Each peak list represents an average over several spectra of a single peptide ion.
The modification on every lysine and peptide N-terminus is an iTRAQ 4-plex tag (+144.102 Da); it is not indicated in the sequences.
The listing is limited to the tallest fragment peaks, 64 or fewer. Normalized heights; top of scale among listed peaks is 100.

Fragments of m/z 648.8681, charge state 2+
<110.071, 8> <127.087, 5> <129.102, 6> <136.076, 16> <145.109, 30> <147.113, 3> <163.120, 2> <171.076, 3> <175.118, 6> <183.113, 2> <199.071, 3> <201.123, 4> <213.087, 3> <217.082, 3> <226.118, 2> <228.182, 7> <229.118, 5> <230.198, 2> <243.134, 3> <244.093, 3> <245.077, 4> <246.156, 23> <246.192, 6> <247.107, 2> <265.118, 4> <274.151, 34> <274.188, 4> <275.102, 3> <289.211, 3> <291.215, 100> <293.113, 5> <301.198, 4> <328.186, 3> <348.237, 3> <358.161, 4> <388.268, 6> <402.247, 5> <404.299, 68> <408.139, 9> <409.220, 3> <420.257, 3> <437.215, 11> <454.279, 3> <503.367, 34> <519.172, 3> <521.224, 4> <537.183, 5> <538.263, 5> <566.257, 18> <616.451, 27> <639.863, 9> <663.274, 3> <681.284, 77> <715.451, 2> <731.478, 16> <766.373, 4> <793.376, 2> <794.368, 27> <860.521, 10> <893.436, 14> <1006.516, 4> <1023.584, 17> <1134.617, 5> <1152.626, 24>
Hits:
1) EYEDIVLK | 99%
Theoretical neutral mass: 1295.7217 Da | Explained intensity: 82% | Residues whose order the peaks leave open: none
Assignments: {"y1": 291.215, "y2": 404.299, "y3": 503.367, "y4": 616.451, "y5": 731.478, "y6": 860.521, "y7": 1023.584, "b1": 274.151, "b2": 437.215, "b3": 566.257, "b4": 681.284, "b5": 794.368, "b6": 893.436, "b7": 1006.516, "y1-NH3": 274.188, "b4-H2O": 663.274, "a1": 246.156, "a2": 409.220, "a3": 538.263, "a5": 766.373, "precursor-H2O^2+": 639.863, "int DI-CO": 201.123, "int ED-CO": 217.082, "int DI": 229.118, "int ED": 245.077, "int YE-CO": 265.118, "int YE-H2O": 275.102, "int YE": 293.113, "int DIV": 328.186, "int EDI": 358.161, "int YED": 408.139, "int YEDI": 521.224, "imm. Y": 136.076, "intact tag": 145.109}

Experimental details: The sample was prepared from Plasmodium falciparum. Precursor fragmentation: HCD.